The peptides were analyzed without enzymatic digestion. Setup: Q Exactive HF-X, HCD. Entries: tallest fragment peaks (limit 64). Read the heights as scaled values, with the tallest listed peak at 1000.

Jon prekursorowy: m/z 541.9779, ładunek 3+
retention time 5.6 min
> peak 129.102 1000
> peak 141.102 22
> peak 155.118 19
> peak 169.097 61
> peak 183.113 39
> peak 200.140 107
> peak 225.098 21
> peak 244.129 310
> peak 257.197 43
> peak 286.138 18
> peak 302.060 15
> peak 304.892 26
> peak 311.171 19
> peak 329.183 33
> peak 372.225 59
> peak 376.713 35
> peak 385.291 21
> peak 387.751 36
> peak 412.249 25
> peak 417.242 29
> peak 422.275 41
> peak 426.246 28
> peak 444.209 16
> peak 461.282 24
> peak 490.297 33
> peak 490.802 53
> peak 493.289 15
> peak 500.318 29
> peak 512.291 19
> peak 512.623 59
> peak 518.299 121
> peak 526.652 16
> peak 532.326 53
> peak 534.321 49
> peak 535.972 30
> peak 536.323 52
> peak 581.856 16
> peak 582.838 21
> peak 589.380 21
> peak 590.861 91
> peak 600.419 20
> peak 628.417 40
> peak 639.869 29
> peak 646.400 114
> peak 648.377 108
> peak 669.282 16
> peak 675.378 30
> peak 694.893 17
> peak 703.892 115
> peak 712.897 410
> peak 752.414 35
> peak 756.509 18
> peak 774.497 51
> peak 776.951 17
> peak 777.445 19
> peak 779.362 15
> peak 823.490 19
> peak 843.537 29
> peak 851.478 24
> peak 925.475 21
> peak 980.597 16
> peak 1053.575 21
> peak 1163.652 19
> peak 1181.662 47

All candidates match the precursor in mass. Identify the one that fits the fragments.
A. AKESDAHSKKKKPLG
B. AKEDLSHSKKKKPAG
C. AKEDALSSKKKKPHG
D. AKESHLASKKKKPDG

Select B (AKEDLSHSKKKKPAG).

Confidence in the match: near certain, 99%
Labelled peaks:
244.129 y3
372.225 y4
500.318 y5
628.417 y6
756.509 y7
843.537 y8
422.275 y8(2+)
980.597 y9
490.802 y9(2+)
534.321 y10(2+)
590.861 y11(2+)
648.377 y12(2+)
712.897 y13(2+)
776.951 y14(2+)
518.299 y14(3+)
200.140 b2
329.183 b3
444.209 b4
581.856 y11-H2O(2+)
639.869 y12-NH3(2+)
703.892 y13-H2O(2+)
183.113 b2-NH3
311.171 b3-H2O
535.972 precursor-H2O(3+)
141.102 int(PA-CO)
169.097 int(PA)
225.098 int(SH)
257.197 int(KK)
385.291 int(KKK)